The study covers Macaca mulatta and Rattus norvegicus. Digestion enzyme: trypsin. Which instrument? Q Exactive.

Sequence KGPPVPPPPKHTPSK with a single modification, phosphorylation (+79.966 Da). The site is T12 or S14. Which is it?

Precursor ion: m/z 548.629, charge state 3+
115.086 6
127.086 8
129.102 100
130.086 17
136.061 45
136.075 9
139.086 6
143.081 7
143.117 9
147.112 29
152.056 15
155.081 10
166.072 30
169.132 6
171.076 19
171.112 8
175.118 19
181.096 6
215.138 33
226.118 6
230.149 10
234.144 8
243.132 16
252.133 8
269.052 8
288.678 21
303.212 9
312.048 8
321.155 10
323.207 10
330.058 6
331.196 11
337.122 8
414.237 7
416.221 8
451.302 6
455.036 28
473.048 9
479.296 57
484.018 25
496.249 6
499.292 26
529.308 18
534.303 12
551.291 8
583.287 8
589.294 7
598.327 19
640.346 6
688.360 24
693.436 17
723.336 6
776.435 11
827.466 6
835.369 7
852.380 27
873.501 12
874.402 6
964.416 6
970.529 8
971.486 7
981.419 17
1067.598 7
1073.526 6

For y2 at 234.144 and y3 at 331.196, T12 gives a match and placement on S14 gives none. T12 is the site: KGPPVPPPPKHT[+79.9663]PSK.

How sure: 99%
Identified fragments:
ion	m/z
y1	147.11
y2	234.14
y3	331.20
y10 2+	583.29
b5	479.30
b6 2+	288.68
y1-H2O	129.10
y1-NH3	130.09
y4-H3PO4	414.24
y5-H3PO4	551.29
y7-H3PO4	776.44
y10-H3PO4	1067.60
y10-H3PO4 2+	534.30
a5	451.30
internal GPP	252.13
internal PPK	323.21